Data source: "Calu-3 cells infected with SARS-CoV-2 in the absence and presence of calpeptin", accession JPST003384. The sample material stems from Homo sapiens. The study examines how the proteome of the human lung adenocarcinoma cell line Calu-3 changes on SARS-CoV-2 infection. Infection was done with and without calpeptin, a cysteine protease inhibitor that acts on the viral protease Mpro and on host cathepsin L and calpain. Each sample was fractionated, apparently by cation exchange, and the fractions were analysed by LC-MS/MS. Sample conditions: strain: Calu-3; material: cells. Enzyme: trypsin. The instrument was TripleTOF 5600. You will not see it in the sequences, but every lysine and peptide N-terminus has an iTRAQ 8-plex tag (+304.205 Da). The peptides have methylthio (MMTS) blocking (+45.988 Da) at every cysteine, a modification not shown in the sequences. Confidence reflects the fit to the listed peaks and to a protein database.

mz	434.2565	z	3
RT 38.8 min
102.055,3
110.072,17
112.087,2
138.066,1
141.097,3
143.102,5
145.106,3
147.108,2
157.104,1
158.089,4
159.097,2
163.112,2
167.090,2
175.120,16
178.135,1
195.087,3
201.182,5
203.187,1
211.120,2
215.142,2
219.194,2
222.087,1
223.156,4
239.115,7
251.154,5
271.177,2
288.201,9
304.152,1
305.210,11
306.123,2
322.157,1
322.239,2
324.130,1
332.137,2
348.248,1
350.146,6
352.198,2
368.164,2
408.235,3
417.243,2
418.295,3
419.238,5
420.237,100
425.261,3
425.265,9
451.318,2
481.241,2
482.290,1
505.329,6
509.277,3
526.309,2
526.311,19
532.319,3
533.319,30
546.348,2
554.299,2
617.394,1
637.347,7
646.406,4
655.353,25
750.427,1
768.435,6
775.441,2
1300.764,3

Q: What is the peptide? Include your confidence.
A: DILETHLR
Posterior probability: 99%
Alternatives: none close

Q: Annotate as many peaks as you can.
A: b1 420.24, b2 533.32, y5 655.35, immonium H 110.07, y1 175.12, intact tag 305.21, y2 288.20, internal-TH 239.12, y5-H2O 637.35, y6 768.44, a2 505.33, b3 646.41, y3-NH3 408.24, y3 425.26, immonium E 102.06, y4-NH3 509.28, y2-NH3 271.18, internal-THL 352.20, internal-LETH 481.24, y4 526.31, b4 775.44, immonium R-NH3 112.09, internal-TH-CO 211.12, y6-H2O 750.43

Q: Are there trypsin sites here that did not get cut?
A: No.

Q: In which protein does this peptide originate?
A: DNA-dependent protein kinase catalytic subunit (PRKDC, P78527), residues 1413 to 1420.

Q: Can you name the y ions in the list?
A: y1, y2, y3, y4, y5 and y6.